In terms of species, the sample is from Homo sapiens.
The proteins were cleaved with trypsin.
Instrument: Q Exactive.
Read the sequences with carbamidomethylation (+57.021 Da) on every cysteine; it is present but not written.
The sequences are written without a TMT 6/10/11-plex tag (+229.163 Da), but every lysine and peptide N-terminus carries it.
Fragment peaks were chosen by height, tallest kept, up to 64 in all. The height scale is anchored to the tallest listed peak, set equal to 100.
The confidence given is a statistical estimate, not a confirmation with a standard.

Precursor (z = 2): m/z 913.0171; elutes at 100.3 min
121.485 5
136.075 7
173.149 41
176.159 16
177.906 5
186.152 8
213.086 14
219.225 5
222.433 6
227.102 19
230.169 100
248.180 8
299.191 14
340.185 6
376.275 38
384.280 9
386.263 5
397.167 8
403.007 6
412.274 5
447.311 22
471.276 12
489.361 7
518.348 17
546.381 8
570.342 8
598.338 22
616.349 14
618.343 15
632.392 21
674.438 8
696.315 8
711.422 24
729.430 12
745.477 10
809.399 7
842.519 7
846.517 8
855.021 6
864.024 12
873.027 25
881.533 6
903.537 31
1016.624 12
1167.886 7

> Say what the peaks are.
376.275  y1 +K
447.311  y2 +A
518.348  y3 +A
632.392  y4 +N
745.477  y5 +L
846.517  y6 +T
903.537  y7 +G
1016.624  y8 +I
397.167  b1 +S(ph)
696.315  b4 +LGE
809.399  b5 +L
412.274  b2-H3PO4
598.338  b4-H3PO4
711.422  b5-H3PO4
881.533  b7-H3PO4
864.024  prec-H3PO4++
230.169  intact tag

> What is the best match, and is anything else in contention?
1) S(ph)LGELIGTLNAAK - confident, 99%

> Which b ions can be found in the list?
b1, b4 and b5.